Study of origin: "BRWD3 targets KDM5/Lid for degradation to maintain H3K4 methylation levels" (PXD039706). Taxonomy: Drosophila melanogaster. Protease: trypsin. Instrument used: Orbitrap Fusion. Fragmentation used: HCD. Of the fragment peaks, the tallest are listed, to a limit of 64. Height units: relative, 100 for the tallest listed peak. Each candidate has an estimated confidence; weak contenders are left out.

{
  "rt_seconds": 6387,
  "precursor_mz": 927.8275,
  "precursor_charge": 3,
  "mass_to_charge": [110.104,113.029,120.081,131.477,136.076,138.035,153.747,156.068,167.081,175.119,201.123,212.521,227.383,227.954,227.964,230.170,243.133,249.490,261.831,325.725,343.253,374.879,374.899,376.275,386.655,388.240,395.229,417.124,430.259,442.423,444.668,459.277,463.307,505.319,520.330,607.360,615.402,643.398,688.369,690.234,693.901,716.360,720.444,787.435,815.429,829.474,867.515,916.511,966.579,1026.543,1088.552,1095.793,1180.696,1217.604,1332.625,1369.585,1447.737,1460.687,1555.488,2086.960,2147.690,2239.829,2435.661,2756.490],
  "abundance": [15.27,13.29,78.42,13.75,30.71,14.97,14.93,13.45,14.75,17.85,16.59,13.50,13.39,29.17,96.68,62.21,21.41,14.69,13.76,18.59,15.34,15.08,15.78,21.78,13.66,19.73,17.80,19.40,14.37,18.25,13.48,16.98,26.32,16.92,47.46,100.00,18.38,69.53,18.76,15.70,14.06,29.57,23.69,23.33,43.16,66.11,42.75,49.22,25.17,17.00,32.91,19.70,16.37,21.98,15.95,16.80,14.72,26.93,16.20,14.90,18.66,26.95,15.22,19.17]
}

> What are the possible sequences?
(tmt)-INSVWSGDEDQLLEVFISGSK(tmt)
Estimated confidence: 0.99
Also possible: nothing close

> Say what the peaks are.
y(1) 376.28
y(2) 463.31
y(3) 520.33
y(4) 607.36
y(5) 720.44
y(6) 867.52
y(7) 966.58
b(1) 343.25
b(4) 643.40
b(5) 829.47
b(6) 916.51
b(8) 1088.55
b(9) 1217.60
b(10) 1332.63
b(11) 1460.69
a(4) 615.40
int IS 201.12
int LE 243.13
int GDED 417.12
F immonium 120.08
cleaved tag 230.17

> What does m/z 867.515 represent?
The peak at m/z 867.515 belongs to y(6), i.e. the last 6 residues (FISGSK), charge 1+.

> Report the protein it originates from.
Microsomal triacylglycerol transfer protein (Mtp, Q9VIH3), residues 68 to 88.

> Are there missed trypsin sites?
There are none.

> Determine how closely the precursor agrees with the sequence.
The expected m/z is 927.8285, making the error -1.1 ppm.